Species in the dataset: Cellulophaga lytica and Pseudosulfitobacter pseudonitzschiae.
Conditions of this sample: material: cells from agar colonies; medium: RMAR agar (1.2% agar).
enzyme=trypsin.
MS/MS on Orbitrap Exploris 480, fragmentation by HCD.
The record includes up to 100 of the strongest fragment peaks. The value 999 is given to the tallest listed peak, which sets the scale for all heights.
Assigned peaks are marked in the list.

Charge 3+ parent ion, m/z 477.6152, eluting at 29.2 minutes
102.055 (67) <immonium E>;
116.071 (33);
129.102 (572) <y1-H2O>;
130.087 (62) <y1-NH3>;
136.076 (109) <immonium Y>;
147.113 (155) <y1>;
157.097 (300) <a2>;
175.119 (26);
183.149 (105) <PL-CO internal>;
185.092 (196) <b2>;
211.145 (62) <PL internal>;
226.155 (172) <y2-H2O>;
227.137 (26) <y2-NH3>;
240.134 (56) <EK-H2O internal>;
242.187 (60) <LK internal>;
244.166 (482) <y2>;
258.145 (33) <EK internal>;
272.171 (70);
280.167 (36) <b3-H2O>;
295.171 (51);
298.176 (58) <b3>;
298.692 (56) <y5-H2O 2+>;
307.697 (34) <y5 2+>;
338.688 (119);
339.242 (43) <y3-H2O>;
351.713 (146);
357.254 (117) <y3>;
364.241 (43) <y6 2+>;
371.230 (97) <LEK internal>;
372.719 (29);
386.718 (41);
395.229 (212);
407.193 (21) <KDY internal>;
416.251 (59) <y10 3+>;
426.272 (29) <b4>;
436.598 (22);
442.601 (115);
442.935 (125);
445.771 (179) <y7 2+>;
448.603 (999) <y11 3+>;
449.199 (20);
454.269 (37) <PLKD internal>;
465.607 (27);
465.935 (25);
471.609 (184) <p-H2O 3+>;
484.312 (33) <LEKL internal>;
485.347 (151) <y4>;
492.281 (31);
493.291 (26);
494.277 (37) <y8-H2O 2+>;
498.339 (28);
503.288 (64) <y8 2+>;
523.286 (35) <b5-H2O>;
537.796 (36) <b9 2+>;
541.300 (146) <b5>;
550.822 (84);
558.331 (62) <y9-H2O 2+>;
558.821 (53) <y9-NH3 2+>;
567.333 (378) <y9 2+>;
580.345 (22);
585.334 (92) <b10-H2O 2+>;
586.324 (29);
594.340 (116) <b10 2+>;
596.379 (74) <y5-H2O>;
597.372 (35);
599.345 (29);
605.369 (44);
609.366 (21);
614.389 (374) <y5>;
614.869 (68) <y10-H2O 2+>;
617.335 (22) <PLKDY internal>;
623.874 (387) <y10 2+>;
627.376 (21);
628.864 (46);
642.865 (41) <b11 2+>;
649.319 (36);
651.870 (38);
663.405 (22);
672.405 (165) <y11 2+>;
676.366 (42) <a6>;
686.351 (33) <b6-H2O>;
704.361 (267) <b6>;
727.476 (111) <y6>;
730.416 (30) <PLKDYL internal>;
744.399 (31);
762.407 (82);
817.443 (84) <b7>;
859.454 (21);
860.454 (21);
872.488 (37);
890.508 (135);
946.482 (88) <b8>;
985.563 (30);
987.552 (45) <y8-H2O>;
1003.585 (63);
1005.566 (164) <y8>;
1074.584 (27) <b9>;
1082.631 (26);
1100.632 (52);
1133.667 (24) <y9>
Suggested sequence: SPLKDYLEKLPK [high, 99%]
Modified residues: none | Formula: C67H111N15O19 | Error: +4.0 ppm | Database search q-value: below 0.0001 | Protein: Two component transcriptional regulator, LytTR family (Celly_2691, F0RAE5) | Residues: 189-200 | Measured neutral mass: 1429.824 Da